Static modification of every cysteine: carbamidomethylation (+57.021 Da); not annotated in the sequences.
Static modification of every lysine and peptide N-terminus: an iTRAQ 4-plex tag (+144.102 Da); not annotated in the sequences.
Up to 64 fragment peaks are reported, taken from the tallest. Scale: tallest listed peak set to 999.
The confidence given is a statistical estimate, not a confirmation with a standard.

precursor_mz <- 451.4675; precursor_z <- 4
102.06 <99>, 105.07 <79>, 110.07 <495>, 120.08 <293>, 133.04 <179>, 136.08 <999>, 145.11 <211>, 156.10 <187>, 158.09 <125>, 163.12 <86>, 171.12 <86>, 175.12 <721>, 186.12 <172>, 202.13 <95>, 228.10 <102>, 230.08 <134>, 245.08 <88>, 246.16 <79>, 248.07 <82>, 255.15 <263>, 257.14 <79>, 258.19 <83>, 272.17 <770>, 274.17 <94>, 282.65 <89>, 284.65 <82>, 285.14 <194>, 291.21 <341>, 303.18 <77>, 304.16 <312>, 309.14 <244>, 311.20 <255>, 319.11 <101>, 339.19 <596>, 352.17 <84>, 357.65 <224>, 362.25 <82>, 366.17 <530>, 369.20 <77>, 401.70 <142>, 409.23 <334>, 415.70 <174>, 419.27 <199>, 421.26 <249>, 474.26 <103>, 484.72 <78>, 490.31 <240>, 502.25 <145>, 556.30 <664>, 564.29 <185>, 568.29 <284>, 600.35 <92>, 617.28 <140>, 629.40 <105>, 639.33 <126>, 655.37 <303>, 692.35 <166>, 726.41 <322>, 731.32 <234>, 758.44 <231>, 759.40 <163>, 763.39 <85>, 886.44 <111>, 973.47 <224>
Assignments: y1 +R = 175.12; y2 +P = 272.17; y3 +H = 409.23; y4 +F = 556.30; y5 +V = 655.37; y6 +A = 726.41; y7 +C = 886.44; y8 +S = 973.47; b1 +G = 202.13; b2 +H = 339.19; b3 +Y = 502.25; b4 +N[Deamidated] = 617.28; b4^2+ = 309.14; b5 +N = 731.32; b5^2+ = 366.17; b6^2+ +V = 415.70; y1-NH3 = 158.09; y2-NH3 = 255.15; b5-NH3^2+ = 357.65; a2 = 311.20; a3 = 474.26; N[Deamidated]N internal = 230.08; SC internal = 248.07; FH-CO internal = 257.14; FH internal = 285.14; SCA internal = 319.11; imm. H = 110.07; imm. F = 120.08; imm. C(cam) = 133.04; imm. Y = 136.08; cleaved tag = 145.11
Proposed peptide: GHYN[Deamidated]NVSCAVFHPR
Certainty: probable
Calculated mass: 1801.8440 Da
Precursor mass error: -1.7 ppm
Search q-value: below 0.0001
Neutral mass: 1801.841 Da
Stretches of unproven order: none

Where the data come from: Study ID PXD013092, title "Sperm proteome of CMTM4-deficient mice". The sample derives from Mus musculus. Conditions of this sample: material: sperm; itraq mix: Cmtm4 knockout and wild type. The peptides come from proteins digested with trypsin. Recorded on Q Exactive.